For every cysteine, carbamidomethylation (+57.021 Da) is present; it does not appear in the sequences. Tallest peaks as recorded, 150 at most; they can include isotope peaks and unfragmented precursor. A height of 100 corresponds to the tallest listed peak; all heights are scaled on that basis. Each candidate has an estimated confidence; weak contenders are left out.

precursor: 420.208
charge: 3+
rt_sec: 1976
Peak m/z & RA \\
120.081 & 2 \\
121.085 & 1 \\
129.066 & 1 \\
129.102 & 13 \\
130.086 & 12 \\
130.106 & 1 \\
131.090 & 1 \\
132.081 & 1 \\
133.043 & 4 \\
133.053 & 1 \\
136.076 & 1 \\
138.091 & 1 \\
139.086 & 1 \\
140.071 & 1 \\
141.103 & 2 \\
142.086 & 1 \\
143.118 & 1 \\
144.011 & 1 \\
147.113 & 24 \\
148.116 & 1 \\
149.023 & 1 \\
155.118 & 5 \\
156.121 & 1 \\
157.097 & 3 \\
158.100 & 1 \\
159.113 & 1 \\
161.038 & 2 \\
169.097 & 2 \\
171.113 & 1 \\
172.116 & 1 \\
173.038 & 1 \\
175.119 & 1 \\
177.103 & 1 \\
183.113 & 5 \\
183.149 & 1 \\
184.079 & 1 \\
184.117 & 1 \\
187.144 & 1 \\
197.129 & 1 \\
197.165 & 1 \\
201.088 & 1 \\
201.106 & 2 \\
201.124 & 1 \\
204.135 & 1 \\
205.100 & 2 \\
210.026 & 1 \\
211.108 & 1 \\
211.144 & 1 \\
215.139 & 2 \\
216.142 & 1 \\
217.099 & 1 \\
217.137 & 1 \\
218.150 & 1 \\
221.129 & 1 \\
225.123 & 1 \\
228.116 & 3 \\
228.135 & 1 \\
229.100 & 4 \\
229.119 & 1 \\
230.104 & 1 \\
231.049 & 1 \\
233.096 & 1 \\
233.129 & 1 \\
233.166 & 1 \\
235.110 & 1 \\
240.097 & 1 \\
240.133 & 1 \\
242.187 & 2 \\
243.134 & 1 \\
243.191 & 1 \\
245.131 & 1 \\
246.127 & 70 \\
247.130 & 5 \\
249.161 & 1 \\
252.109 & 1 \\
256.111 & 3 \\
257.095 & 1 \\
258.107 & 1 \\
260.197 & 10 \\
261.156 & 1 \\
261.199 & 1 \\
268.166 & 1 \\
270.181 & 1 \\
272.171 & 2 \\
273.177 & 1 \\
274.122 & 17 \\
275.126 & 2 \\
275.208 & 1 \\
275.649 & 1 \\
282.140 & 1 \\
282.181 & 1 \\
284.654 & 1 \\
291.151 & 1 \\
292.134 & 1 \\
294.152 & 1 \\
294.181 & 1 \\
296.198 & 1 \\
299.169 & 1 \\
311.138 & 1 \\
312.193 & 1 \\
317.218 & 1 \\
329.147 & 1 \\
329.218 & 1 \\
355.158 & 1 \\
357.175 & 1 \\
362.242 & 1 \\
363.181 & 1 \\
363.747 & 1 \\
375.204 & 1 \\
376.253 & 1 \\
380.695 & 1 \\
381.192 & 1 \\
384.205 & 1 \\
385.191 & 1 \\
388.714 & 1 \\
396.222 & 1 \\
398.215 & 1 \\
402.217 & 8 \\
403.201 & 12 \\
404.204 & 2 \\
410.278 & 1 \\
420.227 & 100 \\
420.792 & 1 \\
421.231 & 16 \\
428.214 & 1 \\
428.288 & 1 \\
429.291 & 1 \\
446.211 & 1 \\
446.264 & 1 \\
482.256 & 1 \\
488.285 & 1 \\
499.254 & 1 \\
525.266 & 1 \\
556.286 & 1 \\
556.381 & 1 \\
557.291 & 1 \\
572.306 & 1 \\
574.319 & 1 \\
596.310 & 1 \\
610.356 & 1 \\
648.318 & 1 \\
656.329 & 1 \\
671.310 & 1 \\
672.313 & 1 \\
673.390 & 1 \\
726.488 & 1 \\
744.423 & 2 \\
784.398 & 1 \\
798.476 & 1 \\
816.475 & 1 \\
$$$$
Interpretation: TMLELDGTHNK 60%; M(+15.99)NKFEDFAIK 10%; none of these 30%
More than one sequence is compatible with the scan.
Interpreted peaks (first sequence):
  147.11 y1
  261.16 y2
  398.22 y3
  499.25 y4
  556.29 y5
  671.31 y6
  784.40 y7
  233.10 b2
  129.10 y1-H2O
  130.09 y1-NH3
  205.10 a2
  130.11 y1-H2O isotope
  131.09 y1-NH3 isotope
  148.12 y1 isotope
  557.29 y5 isotope
  672.31 y6 isotope

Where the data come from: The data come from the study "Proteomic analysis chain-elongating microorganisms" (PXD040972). Experimental condition: organism: Clostridium kluyveri-dominated enrichment culture; material: cell pellet; medium: mineral medium. Proteins were cut into peptides with trypsin. The instrument was Q Exactive, and the fragmentation method was HCD.